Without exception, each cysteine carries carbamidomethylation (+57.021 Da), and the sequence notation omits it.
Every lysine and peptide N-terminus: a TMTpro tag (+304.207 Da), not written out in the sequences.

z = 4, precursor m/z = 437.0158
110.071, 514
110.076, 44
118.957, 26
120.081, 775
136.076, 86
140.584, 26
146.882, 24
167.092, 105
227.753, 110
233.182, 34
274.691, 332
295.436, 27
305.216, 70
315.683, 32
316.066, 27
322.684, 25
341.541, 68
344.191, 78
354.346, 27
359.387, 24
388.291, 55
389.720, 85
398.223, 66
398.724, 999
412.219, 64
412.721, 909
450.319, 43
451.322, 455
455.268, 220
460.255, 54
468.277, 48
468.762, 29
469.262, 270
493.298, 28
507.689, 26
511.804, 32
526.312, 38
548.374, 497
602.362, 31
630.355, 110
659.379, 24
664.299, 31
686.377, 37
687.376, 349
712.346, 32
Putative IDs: {"TSHGHLIFPK": "99%"}
Error: +3.4 ppm | Intensity explained: 65% | Bond coverage: 7 of 9 | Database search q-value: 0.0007 | Measured neutral mass: 1744.034 Da
Fragment annotation:
- 451.322: y1
- 548.374: y2
- 274.691: y2 2+
- 493.298: b2
- 630.355: b3
- 315.683: b3 2+
- 687.376: b4
- 344.191: b4 2+
- 412.721: b5 2+
- 469.262: b6 2+
- 460.255: b6-H2O 2+
- 602.362: a3
- 659.379: a4
- 110.071: imm H
- 120.081: imm F
- 305.216: intact tag

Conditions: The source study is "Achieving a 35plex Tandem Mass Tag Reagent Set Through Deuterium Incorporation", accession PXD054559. The biological source of the sample is Homo sapiens. Sample details: material: cells. Proteins were cut into peptides with trypsin. Peptide fragmentation: HCD.